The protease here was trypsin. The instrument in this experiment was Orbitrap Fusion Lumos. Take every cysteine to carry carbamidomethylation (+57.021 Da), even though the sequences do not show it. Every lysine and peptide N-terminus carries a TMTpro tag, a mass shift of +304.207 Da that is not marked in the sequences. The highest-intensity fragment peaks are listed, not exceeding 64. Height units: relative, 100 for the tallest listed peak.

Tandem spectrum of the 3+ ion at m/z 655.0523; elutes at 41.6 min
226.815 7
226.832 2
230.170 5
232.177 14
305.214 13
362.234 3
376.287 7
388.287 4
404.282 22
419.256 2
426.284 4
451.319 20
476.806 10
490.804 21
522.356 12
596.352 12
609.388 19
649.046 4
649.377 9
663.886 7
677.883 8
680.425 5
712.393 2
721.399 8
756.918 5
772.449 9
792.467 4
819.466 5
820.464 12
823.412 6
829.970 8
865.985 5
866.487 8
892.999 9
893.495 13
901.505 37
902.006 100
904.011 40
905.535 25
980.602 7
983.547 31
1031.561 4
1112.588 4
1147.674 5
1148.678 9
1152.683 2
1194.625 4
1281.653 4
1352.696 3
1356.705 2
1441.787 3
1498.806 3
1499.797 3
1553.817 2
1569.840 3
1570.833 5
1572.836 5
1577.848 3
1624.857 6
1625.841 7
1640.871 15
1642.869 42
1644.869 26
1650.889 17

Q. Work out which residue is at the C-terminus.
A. K = lysine.

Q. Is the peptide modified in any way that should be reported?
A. Modifications to report: none.

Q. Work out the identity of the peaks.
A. 451.319: y1 +K; 522.356: y2 +A; 609.388: y3 +S; 772.449: y4 +Y; 983.547: y6 +PN; 1112.588: y7 +E; 362.234: b1 +G; 419.256: b2 +G; 426.284: b3++ +K; 980.602: b4 +E; 490.804: b4++; 596.352: b6++ +PN; 677.883: b7++ +Y; 1441.787: b8 +S; 721.399: b8++; 756.918: b9++ +A; 712.393: b8-H2O++; 649.046: prec-H2O+++; 649.377: prec-NH3+++; 305.214: tag ion

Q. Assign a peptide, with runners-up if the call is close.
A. GGKEPNYSAK
Est. probability: 0.99

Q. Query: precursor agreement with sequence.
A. Expected m/z 655.0525; deviation -0.3 ppm.

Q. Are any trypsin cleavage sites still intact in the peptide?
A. Number missed: 1, directly after K3.

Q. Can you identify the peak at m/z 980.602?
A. At m/z 980.602: b4, corresponding to the first 4 residues (GGKE), charge 1+.